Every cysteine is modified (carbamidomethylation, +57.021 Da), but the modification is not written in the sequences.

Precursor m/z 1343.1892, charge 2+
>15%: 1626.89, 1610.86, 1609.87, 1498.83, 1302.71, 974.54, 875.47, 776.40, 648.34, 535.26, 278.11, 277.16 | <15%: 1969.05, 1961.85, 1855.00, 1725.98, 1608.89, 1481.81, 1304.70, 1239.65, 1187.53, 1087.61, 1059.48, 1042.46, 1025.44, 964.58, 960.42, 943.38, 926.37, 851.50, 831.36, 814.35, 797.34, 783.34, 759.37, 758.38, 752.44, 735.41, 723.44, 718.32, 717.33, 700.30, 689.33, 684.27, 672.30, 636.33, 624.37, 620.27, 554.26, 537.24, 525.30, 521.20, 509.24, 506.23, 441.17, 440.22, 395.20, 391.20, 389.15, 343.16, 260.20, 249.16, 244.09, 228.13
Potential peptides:
1. YLYNYNEVQPVSQLVVQICDIK: 99%
Modified residues: only the fixed ones
Monoisotopic mass: 2684.3520 Da
Error: +4.4 ppm
Intensity explained: 81%
Bond coverage: 16 of 21
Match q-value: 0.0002
Residues the ladder does not order: Y1-L2, P10-V11, S12-Q13, C19-D20, I21-K22
Peak annotations: 260.20 is y2 +IK, 535.26 is y4 +CD, 648.34 is y5 +I, 776.40 is y6 +Q, 875.47 is y7 +V, 974.54 is y8 +V, 1087.61 is y9 +L, 1302.71 is y11 +SQ, 1498.83 is y13 +PV, 1626.89 is y14 +Q, 1725.98 is y15 +V, 1855.00 is y16 +E, 1969.05 is y17 +N, 277.16 is b2 +YL, 440.22 is b3 +Y, 554.26 is b4 +N, 717.33 is b5 +Y, 831.36 is b6 +N, 960.42 is b7 +E, 1059.48 is b8 +V, 1187.53 is b9 +Q, 758.38 is y6-18, 759.37 is y6-17, 1481.81 is y13-17, 1608.89 is y14-18, 1609.87 is y14-17, 537.24 is b4-17, 700.30 is b5-17, 814.35 is b6-17, 943.38 is b7-17, 1042.46 is b8-17, 249.16 is a2, 689.33 is a5, 228.13 is int. VQ, 244.09 is int. NE, 278.11 is int. YN, 343.16 is int. NEV, 389.15 is int. ICD, 391.20 is int. LYN, 506.23 is int. YNEV, 521.20 is int. NYNE, 525.30 is int. PVSQL, 624.37 is int. PVSQLV

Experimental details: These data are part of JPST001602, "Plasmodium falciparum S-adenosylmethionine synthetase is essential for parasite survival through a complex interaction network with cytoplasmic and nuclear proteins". Sample conditions: organism: Plasmodium falciparum; strain: NF54; extract: streptavidin pull-down of biotinylated proteins; method: nanoLC-MS/MS Orbitrap Exploris 480 DDA positive mode. Cleaved with trypsin. Peptides were fragmented with HCD.